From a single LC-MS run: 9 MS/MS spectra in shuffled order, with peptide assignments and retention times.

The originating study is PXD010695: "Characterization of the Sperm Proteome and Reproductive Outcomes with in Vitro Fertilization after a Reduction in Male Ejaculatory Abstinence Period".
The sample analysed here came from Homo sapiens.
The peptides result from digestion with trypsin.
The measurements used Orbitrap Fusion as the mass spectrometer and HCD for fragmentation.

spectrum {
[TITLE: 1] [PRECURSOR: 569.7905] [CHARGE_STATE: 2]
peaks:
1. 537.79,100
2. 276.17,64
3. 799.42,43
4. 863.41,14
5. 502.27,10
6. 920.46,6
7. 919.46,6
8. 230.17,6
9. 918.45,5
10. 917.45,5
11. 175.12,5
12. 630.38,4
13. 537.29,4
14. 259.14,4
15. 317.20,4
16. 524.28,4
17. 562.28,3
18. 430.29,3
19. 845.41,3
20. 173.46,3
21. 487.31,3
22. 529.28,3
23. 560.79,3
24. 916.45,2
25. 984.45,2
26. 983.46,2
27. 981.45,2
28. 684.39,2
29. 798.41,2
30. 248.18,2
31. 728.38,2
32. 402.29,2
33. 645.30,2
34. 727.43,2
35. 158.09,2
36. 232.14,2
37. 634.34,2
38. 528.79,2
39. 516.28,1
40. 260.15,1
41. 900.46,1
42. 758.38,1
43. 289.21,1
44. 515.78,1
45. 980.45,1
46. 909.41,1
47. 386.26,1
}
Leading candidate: [TMT6plex]-SLGM[Oxidation]NDTR
Estimated confidence: confident, 99%
Ions assigned:
mz,ion
158.09,y1-NH3
175.12,y1
230.17,cleaved tag
259.14,y2-NH3
276.17,y2
289.21,a1
317.20,b1
402.29,a2
430.29,b2
487.31,b3
537.79,precursor-CH4SO++
560.79,precursor-H2O++
634.34,b4
645.30,y6-CH4SO
684.39,b5-CH4SO
758.38,y7-CH4SO
799.42,b6-CH4SO
845.41,b6-H2O
863.41,b6
900.46,b7-CH4SO
Recorded at 11.1 min

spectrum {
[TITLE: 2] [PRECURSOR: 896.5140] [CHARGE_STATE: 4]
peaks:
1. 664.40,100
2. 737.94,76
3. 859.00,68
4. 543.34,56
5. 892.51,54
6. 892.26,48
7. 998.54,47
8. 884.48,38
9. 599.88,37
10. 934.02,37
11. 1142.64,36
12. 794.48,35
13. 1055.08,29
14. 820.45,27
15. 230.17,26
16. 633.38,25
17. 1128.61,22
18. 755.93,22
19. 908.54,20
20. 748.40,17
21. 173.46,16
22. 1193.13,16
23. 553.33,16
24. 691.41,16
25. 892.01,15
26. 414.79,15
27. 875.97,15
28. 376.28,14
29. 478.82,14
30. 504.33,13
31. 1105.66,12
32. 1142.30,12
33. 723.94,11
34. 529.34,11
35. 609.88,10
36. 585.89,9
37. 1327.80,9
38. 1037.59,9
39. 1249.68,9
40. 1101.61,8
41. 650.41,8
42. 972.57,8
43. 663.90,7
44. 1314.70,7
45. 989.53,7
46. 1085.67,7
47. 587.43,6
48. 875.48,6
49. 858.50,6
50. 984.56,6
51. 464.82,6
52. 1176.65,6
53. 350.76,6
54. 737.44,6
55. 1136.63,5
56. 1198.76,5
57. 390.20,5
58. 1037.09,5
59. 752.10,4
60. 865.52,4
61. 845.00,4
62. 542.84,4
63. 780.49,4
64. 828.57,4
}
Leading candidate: [TMT6plex]-K[TMT6plex]LQQELEFLEVQEEYIK[TMT6plex]DEQK[TMT6plex]
Estimated confidence: probable, 90%
Ions assigned:
mz,ion
230.17,cleaved tag
350.76,b2++
376.28,y1
390.20,LEF internal
414.79,b3++
478.82,b4++
504.33,y2
543.34,b5++
553.33,y5++
587.43,b1
599.88,b6++
609.88,y6++
633.38,y3
664.40,b7++
691.41,y7++
737.94,b8++
748.40,y4
755.93,y8++
794.48,b9++
820.45,y9++
828.57,b3
859.00,b10++
875.48,y10-H2O++
875.97,y10-NH3++
884.48,y10++
892.01,precursor-H2O++++
892.26,precursor-NH3++++
892.51,precursor-NH3++++ isotope
908.54,b11++
934.02,y11++
972.57,b12++
989.53,y12-H2O++
998.54,y12++
1037.09,b13++
1037.59,b13++ isotope
1055.08,y13++
1085.67,b5
1101.61,b14++
1105.66,y5
1128.61,y14++
1193.13,y15++
1198.76,b6
1249.68,y16++
1327.80,b7
Recorded at 32.9 min

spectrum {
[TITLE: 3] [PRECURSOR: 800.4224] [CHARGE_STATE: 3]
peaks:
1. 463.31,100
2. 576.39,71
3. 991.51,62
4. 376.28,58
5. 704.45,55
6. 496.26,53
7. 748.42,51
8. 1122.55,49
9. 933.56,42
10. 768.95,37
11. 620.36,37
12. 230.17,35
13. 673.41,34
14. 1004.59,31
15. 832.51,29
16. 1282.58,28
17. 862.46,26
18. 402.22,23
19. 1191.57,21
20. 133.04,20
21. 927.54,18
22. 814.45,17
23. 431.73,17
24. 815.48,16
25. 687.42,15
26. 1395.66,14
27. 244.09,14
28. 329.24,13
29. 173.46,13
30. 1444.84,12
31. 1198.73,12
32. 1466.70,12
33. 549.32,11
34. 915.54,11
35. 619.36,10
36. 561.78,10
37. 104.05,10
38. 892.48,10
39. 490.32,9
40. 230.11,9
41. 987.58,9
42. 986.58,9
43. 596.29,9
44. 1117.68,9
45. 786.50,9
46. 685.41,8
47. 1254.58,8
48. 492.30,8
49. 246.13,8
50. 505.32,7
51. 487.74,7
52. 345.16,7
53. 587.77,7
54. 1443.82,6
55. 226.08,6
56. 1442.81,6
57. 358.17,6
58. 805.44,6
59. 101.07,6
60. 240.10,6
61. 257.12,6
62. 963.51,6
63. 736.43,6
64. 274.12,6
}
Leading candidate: [TMT6plex]-VYGAQNEMC[Carbamidomethyl]LATQQLSK[TMT6plex]
Estimated confidence: confident, 99%
Ions assigned:
mz,ion
101.07,imm(Q)
104.05,imm(M)
133.04,imm(C(cam))
226.08,NE-H2O internal
230.11,TQ internal
230.17,cleaved tag
244.09,NE internal
246.13,C[Carbamidomethyl]L-CO internal
257.12,QQ internal
274.12,C[Carbamidomethyl]L internal
329.24,b1
345.16,C[Carbamidomethyl]LA internal
358.17,TQQ internal
376.28,y1
463.31,y2
492.30,b2
549.32,b3
576.39,y3
620.36,b4
687.42,y4-NH3
704.45,y4
748.42,b5
815.48,y5-NH3
832.51,y5
862.46,b6
933.56,y6
963.51,a7
986.58,y7-H2O
987.58,y7-H2O isotope
991.51,b7
1004.59,y7
1117.68,y8
1122.55,b8
1254.58,a9
1282.58,b9
1395.66,b10
1466.70,b11
Recorded at 27.1 min

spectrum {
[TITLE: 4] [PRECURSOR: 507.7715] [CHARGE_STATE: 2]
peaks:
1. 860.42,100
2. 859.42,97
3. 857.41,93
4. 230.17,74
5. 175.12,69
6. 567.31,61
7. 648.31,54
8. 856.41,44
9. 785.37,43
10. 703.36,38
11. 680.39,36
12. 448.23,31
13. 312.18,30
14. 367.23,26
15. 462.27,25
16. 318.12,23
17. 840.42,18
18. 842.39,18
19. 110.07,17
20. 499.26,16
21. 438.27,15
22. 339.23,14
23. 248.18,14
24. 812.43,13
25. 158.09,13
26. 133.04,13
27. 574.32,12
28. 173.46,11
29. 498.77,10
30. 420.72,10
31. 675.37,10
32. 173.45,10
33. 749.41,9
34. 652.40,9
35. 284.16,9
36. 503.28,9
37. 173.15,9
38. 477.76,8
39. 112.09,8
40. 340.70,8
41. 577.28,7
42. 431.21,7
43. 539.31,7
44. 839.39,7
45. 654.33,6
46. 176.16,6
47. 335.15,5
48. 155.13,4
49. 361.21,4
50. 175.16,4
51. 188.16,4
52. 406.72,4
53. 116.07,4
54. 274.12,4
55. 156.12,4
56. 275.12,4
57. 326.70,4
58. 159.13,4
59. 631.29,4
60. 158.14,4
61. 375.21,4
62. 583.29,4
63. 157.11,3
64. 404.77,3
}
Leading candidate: [TMT6plex]-MAAAEHR
Estimated confidence: confident, 99%
Ions assigned:
mz,ion
110.07,imm(H)
112.09,imm(R-NH3)
157.11,y1-H2O
158.09,y1-NH3
175.12,y1
230.17,cleaved tag
312.18,y2
361.21,b1
420.72,b6++
498.77,precursor-H2O++
499.26,precursor-NH3++
503.28,b3
574.32,b4
583.29,y5
654.33,y6
675.37,a5
703.36,b5
812.43,a6
840.42,b6
Recorded at 8.8 min

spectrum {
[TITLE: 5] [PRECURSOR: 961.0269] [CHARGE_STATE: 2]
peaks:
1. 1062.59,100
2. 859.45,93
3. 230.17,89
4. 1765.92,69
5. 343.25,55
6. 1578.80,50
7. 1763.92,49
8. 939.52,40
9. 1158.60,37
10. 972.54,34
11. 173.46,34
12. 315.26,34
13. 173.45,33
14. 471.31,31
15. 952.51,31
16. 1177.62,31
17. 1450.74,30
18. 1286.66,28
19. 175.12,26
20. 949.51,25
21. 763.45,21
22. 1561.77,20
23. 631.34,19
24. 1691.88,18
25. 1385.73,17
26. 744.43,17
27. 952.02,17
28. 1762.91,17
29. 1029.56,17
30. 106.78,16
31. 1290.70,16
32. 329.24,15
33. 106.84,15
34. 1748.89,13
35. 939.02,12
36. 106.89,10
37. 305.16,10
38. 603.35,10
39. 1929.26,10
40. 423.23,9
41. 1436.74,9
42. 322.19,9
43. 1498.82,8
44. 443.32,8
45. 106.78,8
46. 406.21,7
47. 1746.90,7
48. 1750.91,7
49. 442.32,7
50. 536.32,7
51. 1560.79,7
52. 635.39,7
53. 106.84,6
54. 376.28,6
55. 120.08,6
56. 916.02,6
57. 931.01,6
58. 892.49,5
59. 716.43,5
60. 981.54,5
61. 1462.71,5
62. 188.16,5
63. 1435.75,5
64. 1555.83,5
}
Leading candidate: [TMT6plex]-IQC[Carbamidomethyl]LDLGEQVLTFR
Estimated confidence: confident, 99%
Ions assigned:
mz,ion
120.08,imm(F)
175.12,y1
230.17,cleaved tag
305.16,y2-NH3
315.26,a1
322.19,y2
343.25,b1
406.21,y3-NH3
423.23,y3
443.32,a2
471.31,b2
536.32,y4
603.35,a3
631.34,b3
635.39,y5
716.43,a4
744.43,b4
763.45,y6
859.45,b5
892.49,y7
949.51,y8
952.02,precursor-H2O++
952.51,precursor-NH3++
972.54,b6
1029.56,b7
1062.59,y9
1158.60,b8
1177.62,y10
1286.66,b9
1290.70,y11
1385.73,b10
1450.74,y12
1498.82,b11
1560.79,y13-H2O
1561.77,y13-NH3
1578.80,y13
Recorded at 33.4 min

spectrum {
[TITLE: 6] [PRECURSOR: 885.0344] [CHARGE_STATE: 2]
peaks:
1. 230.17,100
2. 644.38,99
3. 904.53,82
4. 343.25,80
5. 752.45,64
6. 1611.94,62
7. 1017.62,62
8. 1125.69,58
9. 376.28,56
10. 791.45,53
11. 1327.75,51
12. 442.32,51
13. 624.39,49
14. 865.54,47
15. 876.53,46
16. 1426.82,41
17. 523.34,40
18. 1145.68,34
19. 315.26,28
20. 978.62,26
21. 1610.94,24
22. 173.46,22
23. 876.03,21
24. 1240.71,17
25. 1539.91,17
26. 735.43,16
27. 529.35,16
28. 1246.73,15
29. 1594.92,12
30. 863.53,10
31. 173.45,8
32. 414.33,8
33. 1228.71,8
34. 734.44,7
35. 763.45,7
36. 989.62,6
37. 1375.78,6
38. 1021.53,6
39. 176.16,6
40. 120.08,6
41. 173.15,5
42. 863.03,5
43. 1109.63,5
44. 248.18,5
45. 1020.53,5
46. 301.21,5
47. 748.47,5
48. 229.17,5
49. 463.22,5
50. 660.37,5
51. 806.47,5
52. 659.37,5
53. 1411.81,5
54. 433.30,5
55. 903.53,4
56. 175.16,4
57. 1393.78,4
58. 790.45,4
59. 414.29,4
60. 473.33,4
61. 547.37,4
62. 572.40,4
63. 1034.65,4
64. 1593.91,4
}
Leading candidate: [TMT6plex]-LVSDFLIQTFK[TMT6plex]
Estimated confidence: confident, 99%
Ions assigned:
mz,ion
120.08,imm(F)
230.17,cleaved tag
315.26,a1
343.25,b1
376.28,y1
414.33,a2
442.32,b2
463.22,SDFL internal
523.34,y2
529.35,b3
624.39,y3
644.38,b4
734.44,y4-H2O
735.43,y4-NH3
752.45,y4
763.45,a5
791.45,b5
865.54,y5
876.03,precursor-H2O++
904.53,b6
978.62,y6
989.62,a7
1017.62,b7
1125.69,y7
1145.68,b8
1228.71,b9-H2O
1240.71,y8
1246.73,b9
1327.75,y9
1375.78,b10-H2O
1393.78,b10
1426.82,y10
Recorded at 36.6 min

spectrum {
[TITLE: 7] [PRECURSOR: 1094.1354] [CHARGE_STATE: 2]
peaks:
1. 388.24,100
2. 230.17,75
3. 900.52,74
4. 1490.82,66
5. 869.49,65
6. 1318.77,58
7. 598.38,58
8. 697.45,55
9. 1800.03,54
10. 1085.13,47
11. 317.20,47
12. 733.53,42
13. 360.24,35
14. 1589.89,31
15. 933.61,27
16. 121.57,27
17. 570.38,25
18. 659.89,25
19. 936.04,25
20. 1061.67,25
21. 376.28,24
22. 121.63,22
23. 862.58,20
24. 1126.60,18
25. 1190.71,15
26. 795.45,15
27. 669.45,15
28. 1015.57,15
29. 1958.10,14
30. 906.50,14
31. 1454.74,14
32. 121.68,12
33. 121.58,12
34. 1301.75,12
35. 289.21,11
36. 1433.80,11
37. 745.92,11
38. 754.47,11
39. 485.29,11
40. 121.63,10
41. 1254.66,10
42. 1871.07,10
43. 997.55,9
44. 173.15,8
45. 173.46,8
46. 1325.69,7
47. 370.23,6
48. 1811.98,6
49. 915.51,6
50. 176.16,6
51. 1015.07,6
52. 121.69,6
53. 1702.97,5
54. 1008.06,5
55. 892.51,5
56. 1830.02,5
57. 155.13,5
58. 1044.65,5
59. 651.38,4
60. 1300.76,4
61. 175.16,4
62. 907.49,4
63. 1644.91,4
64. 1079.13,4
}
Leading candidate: [TMT6plex]-SAPIVGDQEQAEK[TMT6plex]K[TMT6plex]
Estimated confidence: confident, 99%
Ions assigned:
mz,ion
230.17,cleaved tag
289.21,a1
317.20,b1
360.24,a2
370.23,b2-H2O
376.28,y1
388.24,b2
485.29,b3
570.38,a4
598.38,b4
651.38,y7-NH3++
659.89,y7++
669.45,a5
697.45,b5
733.53,y2
745.92,y9++
754.47,b6
795.45,y10++
862.58,y3
869.49,b7
900.52,y12++
906.50,b13++
933.61,y4
936.04,y13++
997.55,b8
1044.65,y5-NH3
1061.67,y5
1085.13,precursor-H2O++
1126.60,b9
1190.71,y6
1254.66,b10
1300.76,y7-H2O
1301.75,y7-NH3
1318.77,y7
1325.69,b11
1433.80,y8
1454.74,b12
1490.82,y9
1589.89,y10
1702.97,y11
1800.03,y12
1811.98,b13
1871.07,y13
Recorded at 16.9 min

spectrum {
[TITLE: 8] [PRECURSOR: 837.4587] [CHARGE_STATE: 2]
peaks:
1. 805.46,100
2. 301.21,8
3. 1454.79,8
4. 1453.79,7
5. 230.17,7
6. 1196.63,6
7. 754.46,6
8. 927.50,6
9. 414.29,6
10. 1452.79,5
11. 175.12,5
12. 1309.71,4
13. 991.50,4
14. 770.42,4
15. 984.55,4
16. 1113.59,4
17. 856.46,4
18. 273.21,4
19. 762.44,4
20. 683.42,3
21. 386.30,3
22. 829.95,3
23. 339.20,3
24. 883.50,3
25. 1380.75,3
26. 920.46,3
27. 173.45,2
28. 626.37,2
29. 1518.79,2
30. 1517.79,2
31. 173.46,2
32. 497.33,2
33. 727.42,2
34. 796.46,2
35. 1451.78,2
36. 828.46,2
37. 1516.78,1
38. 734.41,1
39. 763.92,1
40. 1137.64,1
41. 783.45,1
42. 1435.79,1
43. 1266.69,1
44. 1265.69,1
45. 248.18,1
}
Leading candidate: [TMT6plex]-ALM[Oxidation]ETEAPLQVAR
Estimated confidence: confident, 99%
Ions assigned:
mz,ion
175.12,y1
230.17,cleaved tag
273.21,a1
301.21,b1
339.20,PLQ internal
386.30,a2
414.29,b2
497.33,b3-CH4SO
626.37,b4-CH4SO
683.42,y6
727.42,b5-CH4SO
754.46,y7
805.46,precursor-CH4SO++
828.46,precursor-H2O++
856.46,b6-CH4SO
883.50,y8
920.46,b6
927.50,b7-CH4SO
984.55,y9
991.50,b7
1113.59,y10
1137.64,b9-CH4SO
1196.63,y11-CH4SO
1265.69,b10-CH4SO
1266.69,b10-CH4SO isotope
1309.71,y12-CH4SO
Recorded at 21.2 min

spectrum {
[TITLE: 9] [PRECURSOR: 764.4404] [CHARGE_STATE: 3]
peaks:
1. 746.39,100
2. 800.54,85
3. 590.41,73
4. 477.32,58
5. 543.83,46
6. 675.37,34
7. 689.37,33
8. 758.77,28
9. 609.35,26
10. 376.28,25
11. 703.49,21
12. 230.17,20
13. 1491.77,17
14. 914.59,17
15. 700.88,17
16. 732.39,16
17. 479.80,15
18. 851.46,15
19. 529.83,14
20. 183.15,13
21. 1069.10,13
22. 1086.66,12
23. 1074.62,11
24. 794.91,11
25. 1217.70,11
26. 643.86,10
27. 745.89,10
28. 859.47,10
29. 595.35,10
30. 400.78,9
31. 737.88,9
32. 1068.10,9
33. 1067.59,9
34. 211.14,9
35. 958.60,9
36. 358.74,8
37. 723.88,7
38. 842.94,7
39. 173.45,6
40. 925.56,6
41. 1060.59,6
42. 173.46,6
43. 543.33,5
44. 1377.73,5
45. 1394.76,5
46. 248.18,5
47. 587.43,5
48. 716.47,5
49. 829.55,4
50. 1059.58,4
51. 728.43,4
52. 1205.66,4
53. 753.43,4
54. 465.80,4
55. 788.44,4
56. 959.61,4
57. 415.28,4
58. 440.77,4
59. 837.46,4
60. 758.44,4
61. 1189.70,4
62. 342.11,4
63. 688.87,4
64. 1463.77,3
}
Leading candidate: [TMT6plex]-K[TMT6plex]ELEQMC[Carbamidomethyl]NPIITK[TMT6plex]
Estimated confidence: confident, 99%
Ions assigned:
mz,ion
183.15,PI-CO internal
211.14,PI internal
230.17,cleaved tag
358.74,b2++
376.28,y1
400.78,y5++
415.28,b3++
477.32,y2
479.80,b4++
543.83,b5++
587.43,b1
590.41,y3
609.35,b6++
689.37,b7++
703.49,y4
716.47,b2
737.88,b8-NH3++
746.39,b8++
758.44,precursor-H2O+++
758.77,precursor-NH3+++
794.91,b9++
800.54,y5
829.55,b3
842.94,b10-NH3++
851.46,b10++
914.59,y6
958.60,b4
1074.62,y7
1086.66,b5
1189.70,a6
1205.66,y8
1217.70,b6
1377.73,b7
1463.77,a8
1491.77,b8
Recorded at 24.1 min